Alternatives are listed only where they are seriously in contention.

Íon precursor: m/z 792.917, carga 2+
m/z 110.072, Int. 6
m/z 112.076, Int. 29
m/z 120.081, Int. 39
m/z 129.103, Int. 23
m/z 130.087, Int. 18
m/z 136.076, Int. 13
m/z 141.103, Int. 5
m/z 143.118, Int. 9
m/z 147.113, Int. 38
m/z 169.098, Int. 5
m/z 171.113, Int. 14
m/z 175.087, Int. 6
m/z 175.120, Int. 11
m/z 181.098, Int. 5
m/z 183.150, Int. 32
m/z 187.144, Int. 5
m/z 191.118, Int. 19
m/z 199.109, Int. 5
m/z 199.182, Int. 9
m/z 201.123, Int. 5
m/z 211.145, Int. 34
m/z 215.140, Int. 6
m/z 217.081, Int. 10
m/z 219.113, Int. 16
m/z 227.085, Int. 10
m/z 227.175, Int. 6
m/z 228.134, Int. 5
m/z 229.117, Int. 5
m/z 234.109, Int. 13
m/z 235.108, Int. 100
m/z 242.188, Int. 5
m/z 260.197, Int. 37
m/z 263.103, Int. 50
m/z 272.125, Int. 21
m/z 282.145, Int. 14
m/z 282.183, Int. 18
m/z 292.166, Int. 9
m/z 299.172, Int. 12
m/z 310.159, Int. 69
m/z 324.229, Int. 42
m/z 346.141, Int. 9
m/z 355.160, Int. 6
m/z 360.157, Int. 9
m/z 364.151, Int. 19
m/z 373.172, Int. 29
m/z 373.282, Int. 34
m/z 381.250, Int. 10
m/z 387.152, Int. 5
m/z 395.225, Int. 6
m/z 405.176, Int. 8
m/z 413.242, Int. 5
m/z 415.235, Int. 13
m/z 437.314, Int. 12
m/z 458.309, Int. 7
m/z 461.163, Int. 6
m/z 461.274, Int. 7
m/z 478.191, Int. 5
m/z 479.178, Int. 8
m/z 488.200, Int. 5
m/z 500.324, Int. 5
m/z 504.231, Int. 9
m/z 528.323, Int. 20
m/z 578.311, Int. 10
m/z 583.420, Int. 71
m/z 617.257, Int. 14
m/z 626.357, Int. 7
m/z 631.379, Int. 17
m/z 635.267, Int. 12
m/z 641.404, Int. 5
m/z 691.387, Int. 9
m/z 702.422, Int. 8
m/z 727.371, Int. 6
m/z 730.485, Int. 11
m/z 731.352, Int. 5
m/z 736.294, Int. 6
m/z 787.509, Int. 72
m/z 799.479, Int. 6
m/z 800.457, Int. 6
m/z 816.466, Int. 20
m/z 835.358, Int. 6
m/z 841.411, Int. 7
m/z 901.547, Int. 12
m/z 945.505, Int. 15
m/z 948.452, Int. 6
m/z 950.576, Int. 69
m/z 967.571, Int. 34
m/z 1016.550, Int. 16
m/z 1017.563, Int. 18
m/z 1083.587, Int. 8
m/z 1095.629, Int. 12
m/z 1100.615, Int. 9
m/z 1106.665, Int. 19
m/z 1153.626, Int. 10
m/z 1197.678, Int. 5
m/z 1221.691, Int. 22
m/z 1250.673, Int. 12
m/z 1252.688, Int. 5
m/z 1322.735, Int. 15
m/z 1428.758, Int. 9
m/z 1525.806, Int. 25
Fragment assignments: y1+ (147.113), y2+ (260.197), y3+ (373.282), y5+ (583.420), y6+ (730.485), y7+ (787.509), y8+ (950.576), y9+ (1106.665), y10+ (1221.691), y11+ (1322.735), b2+ (263.103), b3+ (364.151), b4+ (479.178), b5+ (635.267), y1-H2O+ (129.103), y1-NH3+ (130.087), y2-H2O+ (242.188), b3-H2O+ (346.141), b4-H2O+ (461.163), b5-H2O+ (617.257), a2+ (235.108), internal PI-CO (183.150), internal II-CO (199.182), internal PI (211.145), internal TD (217.081), internal II (227.175), internal DK(+27.99) (272.125), internal PII (324.229), internal TDK(+27.99)-H2O (355.160), internal TDK(+27.99) (373.172), internal GFPI (415.235), internal PIII (437.314), Imm-F (120.081), Imm-Y (136.076)
Candidate peptides:
* DFTDK(+27.99)YGFPIIIK, probability 0.90
Formula: C77H113N15O21 | Intensity explained: 56% | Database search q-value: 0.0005 | Protein: Pyruvate carboxylase (SMACR_05967, A0A8S8ZUM7) | Order not fixed by the main ion series: D1-F2, P9-I10

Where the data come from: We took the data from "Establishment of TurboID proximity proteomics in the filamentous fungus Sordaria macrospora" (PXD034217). Species: Sordaria macrospora. The sample: material: mycelium; medium: Sordaria Westergaard's medium with 50 nM biotin and 40 mg/L arginine; time: 4 days growth; treatment: biotin boost 10 µM, 30 min; extract: biotin affinity purification (Strep-Tactin). Proteolysis was carried out with trypsin. Which instrument? Q Exactive HF. Where isotope peaks gave a fragment's charge, it was converted to its singly charged m/z.